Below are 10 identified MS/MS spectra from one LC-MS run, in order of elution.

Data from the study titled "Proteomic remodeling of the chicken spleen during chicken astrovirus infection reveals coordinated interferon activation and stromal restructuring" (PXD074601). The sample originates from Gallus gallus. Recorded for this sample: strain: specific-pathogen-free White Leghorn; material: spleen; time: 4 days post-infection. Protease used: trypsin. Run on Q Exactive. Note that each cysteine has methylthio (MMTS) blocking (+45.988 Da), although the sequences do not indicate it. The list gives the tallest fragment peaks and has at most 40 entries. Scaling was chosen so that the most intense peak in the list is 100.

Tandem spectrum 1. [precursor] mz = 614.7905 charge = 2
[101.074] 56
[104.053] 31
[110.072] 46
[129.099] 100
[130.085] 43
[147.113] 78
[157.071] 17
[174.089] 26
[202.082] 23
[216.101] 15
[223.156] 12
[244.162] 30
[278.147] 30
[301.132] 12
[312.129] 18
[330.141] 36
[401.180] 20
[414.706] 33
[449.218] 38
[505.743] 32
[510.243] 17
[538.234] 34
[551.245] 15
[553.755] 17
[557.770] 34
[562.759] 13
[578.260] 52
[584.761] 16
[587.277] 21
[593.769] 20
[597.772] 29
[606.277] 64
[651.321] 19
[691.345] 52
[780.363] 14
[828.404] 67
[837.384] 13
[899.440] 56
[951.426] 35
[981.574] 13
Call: NSQAHIEGNMK [0.99]
Modified residues: none
Precursor mass error: -0.1 ppm
Share of listed intensity explained: 68%
Species: Gallus gallus
Fragment ions: {"imm M": 104.053, "imm H": 110.072, "y1-NH3": 130.085, "y1": 147.113, "a2": 174.089, "b2": 202.082, "b3-H2O": 312.129, "b3": 330.141, "b4": 401.180, "y7 2+": 414.706, "y4": 449.218, "y9-NH3 2+": 505.743, "a5": 510.243, "b5": 538.234, "y10 2+": 557.770, "y5": 578.260, "precursor-NH3 2+": 606.277, "b6": 651.321, "y6": 691.345, "b7": 780.363, "y7": 828.404, "b8": 837.384, "y8": 899.440, "b9": 951.426}

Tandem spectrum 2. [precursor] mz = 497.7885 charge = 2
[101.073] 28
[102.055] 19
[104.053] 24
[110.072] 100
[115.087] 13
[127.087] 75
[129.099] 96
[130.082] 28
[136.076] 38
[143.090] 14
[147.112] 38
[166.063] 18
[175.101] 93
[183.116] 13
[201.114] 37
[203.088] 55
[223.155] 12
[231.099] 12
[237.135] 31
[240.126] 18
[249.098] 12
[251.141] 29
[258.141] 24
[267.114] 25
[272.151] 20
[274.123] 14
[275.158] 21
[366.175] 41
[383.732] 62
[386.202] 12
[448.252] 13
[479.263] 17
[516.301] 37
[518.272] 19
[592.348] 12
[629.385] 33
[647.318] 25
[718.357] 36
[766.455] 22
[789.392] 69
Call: VEHLLQQK [0.99]
Modified residues: none
Precursor mass error: +1.7 ppm
Share of listed intensity explained: 28%
Fragment ions: {"imm E": 102.055, "imm H": 110.072, "y1": 147.112, "y2-NH3": 258.141, "b3": 366.175, "y6 2+": 383.732, "y3-NH3": 386.202, "y7 2+": 448.252, "b4": 479.263, "b5": 592.348, "y6": 766.455}

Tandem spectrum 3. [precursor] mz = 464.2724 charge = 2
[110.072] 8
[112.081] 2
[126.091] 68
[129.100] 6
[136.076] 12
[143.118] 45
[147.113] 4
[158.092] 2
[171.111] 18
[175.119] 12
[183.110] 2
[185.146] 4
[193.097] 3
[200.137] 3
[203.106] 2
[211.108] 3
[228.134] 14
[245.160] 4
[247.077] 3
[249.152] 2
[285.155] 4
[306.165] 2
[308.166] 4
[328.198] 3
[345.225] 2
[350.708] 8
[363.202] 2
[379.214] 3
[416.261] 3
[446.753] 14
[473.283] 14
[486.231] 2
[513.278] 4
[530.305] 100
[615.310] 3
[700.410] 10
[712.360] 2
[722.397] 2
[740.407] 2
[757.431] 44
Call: GLGGLGGLAGR [0.95]
Modified residues: none
Precursor mass error: +0.5 ppm
Share of listed intensity explained: 64%
Species: Gallus gallus
Fragment ions: {"a2": 143.118, "y1-NH3": 158.092, "b2": 171.111, "y1": 175.119, "a3": 200.137, "b3": 228.134, "b4": 285.155, "y8 2+": 350.708, "y4": 416.261, "y5": 473.283, "y6-NH3": 513.278, "y6": 530.305, "y8": 700.410, "y9-NH3": 740.407, "y9": 757.431}

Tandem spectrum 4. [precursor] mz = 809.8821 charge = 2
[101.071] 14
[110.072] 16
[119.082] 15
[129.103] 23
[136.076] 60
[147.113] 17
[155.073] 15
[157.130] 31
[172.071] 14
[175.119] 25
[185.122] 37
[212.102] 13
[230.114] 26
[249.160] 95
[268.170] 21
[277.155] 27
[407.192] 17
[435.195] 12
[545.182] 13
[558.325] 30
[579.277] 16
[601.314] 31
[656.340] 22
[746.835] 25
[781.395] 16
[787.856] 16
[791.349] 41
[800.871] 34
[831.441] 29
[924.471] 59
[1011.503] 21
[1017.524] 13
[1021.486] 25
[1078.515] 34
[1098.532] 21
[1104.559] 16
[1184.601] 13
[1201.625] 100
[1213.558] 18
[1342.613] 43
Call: YIEDSSPETLEAHK [0.90]
Modified residues: none
Precursor mass error: -1.6 ppm
Share of listed intensity explained: 37%
Species: Gallus gallus
Fragment ions: {"imm H": 110.072, "imm Y": 136.076, "y1": 147.113, "a2": 249.160, "b2": 277.155, "precursor-H2O 2+": 800.871, "y8": 924.471, "y9": 1011.503, "y10": 1098.532, "y11": 1213.558, "y12": 1342.613}

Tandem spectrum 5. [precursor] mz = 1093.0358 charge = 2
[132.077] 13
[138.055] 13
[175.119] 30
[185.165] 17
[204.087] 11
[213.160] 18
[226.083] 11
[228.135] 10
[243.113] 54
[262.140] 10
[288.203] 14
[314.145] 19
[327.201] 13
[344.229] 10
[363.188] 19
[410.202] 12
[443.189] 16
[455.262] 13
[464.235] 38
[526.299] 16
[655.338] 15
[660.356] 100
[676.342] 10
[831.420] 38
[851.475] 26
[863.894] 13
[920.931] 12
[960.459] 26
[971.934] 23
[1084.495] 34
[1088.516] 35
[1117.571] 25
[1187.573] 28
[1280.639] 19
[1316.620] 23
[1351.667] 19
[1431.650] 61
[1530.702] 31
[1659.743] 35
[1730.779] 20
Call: VLNQAEVDEVQEGNPVTTDK [0.99]
Modified residues: none
Precursor mass error: +1.1 ppm
Share of listed intensity explained: 64%
Species: Gallus gallus
Fragment ions: {"a2": 185.165, "b2": 213.160, "internal LN": 228.135, "y2": 262.140, "internal NQA": 314.145, "b3": 327.201, "y3": 363.188, "internal NQAE": 443.189, "b4": 455.262, "y4": 464.235, "b5": 526.299, "b6": 655.338, "y6": 660.356, "y8": 831.420, "y17-H2O 2+": 920.931, "y9": 960.459, "y10": 1088.516, "y11": 1187.573, "y12": 1316.620, "y13": 1431.650, "y14": 1530.702, "y15": 1659.743, "y16": 1730.779}

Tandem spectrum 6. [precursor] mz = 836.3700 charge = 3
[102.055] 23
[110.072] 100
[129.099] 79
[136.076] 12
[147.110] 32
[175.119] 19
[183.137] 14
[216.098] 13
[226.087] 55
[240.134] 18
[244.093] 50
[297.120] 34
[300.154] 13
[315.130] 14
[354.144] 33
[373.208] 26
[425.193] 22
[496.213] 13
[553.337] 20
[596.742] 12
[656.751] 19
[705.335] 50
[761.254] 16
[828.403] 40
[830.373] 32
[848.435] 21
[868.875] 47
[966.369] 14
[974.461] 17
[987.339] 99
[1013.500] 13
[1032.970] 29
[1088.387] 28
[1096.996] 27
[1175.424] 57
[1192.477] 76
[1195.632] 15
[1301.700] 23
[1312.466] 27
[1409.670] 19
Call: ENAGAAEKPITIHSTPEGCSTACK [0.90]
Modified residues: only the fixed ones
Precursor mass error: -3.1 ppm
Share of listed intensity explained: 58%
Species: Gallus gallus
Fragment ions: {"a1": 102.055, "imm H": 110.072, "a2": 216.098, "y4-NH3 2+": 226.087, "b2": 244.093, "b3-H2O": 297.120, "b3": 315.130, "b4-H2O": 354.144, "b6-H2O": 496.213, "y12 2+": 656.751, "y7": 761.254, "precursor-H2O 3+": 830.373, "y16 2+": 868.875, "y9": 987.339, "y19 2+": 1032.970, "y10": 1088.387, "y21 2+": 1096.996, "y11": 1175.424, "b12": 1195.632, "y12": 1312.466}

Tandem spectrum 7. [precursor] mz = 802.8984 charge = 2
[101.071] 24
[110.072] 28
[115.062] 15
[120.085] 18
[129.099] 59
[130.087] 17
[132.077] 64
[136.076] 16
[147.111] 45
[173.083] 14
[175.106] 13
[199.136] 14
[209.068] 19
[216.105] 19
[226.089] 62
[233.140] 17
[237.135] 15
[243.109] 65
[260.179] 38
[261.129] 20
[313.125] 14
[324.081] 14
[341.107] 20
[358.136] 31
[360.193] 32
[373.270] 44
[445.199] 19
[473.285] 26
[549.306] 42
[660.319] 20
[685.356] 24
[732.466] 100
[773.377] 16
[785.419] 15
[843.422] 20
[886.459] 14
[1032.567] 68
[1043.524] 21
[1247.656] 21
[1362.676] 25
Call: NQDSQGGADPYVIIK [0.90]
Modified residues: none
Precursor mass error: -1.2 ppm
Share of listed intensity explained: 40%
Species: Gallus gallus
Fragment ions: {"imm Q": 101.071, "y1-NH3": 130.087, "imm Y": 136.076, "y1": 147.111, "b2": 243.109, "b3-NH3": 341.107, "b3": 358.136, "internal PYV": 360.193, "y6": 732.466, "y10": 1032.567, "y12": 1247.656, "y13": 1362.676}

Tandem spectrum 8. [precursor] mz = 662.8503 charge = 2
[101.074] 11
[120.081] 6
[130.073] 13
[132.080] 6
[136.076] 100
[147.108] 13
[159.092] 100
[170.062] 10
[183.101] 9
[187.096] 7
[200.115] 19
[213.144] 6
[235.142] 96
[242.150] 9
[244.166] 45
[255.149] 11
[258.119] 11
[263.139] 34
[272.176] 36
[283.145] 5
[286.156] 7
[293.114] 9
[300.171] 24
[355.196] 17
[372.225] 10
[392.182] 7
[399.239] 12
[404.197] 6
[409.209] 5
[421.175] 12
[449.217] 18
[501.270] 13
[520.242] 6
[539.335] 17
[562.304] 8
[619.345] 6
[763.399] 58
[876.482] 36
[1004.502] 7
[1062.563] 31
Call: YVWLVYEQPK [0.99]
Modified residues: none
Precursor mass error: -0.2 ppm
Share of listed intensity explained: 79%
Species: Gallus gallus
Fragment ions: {"imm Y": 136.076, "imm W": 159.092, "a2": 235.142, "y2": 244.166, "b2": 263.139, "internal WL-CO": 272.176, "internal VW": 286.156, "internal YE": 293.114, "internal WL": 300.171, "y3-NH3": 355.196, "y3": 372.225, "internal VYE": 392.182, "internal VWL": 399.239, "internal YEQ": 421.175, "b3": 449.217, "y4": 501.270, "internal VYEQ": 520.242, "b4": 562.304, "y6": 763.399, "y7": 876.482, "y8": 1062.563}

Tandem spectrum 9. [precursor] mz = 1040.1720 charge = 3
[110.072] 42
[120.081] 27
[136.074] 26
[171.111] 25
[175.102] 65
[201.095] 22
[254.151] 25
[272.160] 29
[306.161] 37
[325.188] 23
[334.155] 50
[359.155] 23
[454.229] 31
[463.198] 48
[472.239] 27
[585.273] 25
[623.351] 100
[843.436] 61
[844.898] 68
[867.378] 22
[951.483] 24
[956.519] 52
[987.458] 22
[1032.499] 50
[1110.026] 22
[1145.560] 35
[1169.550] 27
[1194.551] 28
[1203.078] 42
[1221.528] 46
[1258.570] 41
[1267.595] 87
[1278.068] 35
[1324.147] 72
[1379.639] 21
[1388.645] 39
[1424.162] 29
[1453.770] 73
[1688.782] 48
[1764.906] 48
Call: LGTAEIEDAMADHPDVPETAVIGYPHEIK [0.99]
Modified residues: none
Precursor mass error: -0.7 ppm
Share of listed intensity explained: 63%
Species: Gallus gallus
Fragment ions: {"imm H": 110.072, "imm Y": 136.074, "b2": 171.111, "b3-H2O": 254.151, "b3": 272.160, "b4-H2O": 325.188, "internal GTAE": 359.155, "b5-H2O": 454.229, "b5": 472.239, "y5": 623.351, "y7": 843.436, "y17 2+": 951.483, "y8": 956.519, "y20 2+": 1110.026, "y21 2+": 1145.560, "y22-NH3 2+": 1194.551, "y22 2+": 1203.078, "y23-H2O 2+": 1258.570, "y23 2+": 1267.595, "y24 2+": 1324.147, "y25-H2O 2+": 1379.639, "y25 2+": 1388.645, "y26 2+": 1424.162, "y13": 1453.770, "y16": 1764.906}
Apparently also in the isolation window: FWEVISDEHGIDPTGTYHGDSDLQLER/3 at m/z 1039.48, with b2 334.155, b3 463.198, y9 1032.499, y10 1169.550, y15 1688.782

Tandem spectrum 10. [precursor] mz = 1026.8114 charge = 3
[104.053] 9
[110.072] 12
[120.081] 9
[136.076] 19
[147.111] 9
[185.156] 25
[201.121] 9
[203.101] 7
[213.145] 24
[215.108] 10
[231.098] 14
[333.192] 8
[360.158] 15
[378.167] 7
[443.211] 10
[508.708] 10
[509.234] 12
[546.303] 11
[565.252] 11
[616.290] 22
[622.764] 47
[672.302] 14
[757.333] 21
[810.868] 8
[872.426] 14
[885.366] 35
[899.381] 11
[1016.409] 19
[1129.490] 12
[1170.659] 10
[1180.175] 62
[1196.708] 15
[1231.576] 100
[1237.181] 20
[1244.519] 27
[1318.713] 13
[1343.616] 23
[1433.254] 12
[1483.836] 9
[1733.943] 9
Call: SGSHSSDVQMLDVYDILPFDNPDGGVWK [0.90]
Modified residues: none
Precursor mass error: +1.5 ppm
Share of listed intensity explained: 56%
Species: Gallus gallus
Fragment ions: {"imm M": 104.053, "imm H": 110.072, "imm F": 120.081, "imm Y": 136.076, "y1": 147.111, "y2": 333.192, "internal MLD": 360.158, "internal DVY": 378.167, "b10 2+": 508.708, "y5": 546.303, "b11 2+": 565.252, "y11 2+": 616.290, "b12 2+": 622.764, "b13 2+": 672.302, "y8": 872.426, "b9": 885.366, "b10": 1016.409, "b11": 1129.490, "y11": 1231.576, "b12": 1244.519}